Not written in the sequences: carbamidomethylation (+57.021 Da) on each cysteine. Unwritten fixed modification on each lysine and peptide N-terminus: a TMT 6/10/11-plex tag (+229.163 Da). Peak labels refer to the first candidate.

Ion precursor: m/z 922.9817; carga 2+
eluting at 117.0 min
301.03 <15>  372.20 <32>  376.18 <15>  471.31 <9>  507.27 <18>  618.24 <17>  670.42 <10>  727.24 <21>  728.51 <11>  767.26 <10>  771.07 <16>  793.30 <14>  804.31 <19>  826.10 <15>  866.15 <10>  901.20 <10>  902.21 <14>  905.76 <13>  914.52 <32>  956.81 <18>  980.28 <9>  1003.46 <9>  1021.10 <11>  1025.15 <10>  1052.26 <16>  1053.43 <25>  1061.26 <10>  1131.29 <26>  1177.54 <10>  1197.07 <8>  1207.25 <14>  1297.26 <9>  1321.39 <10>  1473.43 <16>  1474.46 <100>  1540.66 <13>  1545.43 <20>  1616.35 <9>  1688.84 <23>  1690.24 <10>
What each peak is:
* 793.30 = y6
* 1473.43 = y13
* 301.03 = b1 +A
* 372.20 = b2 +A
* 866.15 = b7
* 1052.26 = b9 +GE
Leading candidate: AAPGLNLGEIMNEMR [about even]
Precursor neutral mass: 1843.949 Da

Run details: Species sampled: Mus musculus. Experimental condition: material: jejunal tissue. The protease here was trypsin. The peptide ions were fragmented by CID; the mass spectrometer was Orbitrap Fusion Lumos. Fragment tolerance: 0.5 m/z.